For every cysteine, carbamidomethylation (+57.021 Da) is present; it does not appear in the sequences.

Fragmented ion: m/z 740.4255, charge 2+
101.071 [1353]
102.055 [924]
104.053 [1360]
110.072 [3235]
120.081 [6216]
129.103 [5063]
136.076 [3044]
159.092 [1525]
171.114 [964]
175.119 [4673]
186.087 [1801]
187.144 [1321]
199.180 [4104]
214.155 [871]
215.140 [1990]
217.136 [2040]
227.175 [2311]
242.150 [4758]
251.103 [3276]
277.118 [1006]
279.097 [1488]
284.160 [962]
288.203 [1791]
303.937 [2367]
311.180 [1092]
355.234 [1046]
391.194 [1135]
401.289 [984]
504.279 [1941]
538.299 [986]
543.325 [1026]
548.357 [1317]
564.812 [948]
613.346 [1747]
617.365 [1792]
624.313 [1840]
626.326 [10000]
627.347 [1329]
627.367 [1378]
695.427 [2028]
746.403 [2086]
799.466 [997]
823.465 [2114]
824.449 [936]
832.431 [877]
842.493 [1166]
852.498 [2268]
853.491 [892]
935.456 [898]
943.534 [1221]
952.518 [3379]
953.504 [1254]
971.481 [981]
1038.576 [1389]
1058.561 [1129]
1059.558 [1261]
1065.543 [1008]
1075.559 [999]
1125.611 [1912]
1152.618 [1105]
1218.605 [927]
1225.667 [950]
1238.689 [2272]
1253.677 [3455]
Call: IITSLEATLLSYR
Assignment confidence: fairly high
Alternative assignments: IQLSWLLPPQER (very low)
Modifications: none
Precursor mass error: +1.4 ppm
Explained intensity: 22%
Precursor neutral mass: 1478.836 Da
Stretches of unproven order: S4-L5, A7-L9, L10-Y12
Fragment matches (first sequence):
* 175.119 = y1
* 538.299 = y4
* 823.465 = y7
* 952.518 = y8
* 1152.618 = y10
* 1253.677 = y11
* 627.347 = y11(2+)
* 227.175 = b2
* 199.180 = a2
* 102.055 = immonium E
* 136.076 = immonium Y

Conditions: The sample originates from Mus musculus. Sample conditions: genotype: wild type; health: healthy. The sample was digested using trypsin. Acquisition details: instrument Q Exactive HF-X, fragmentation HCD.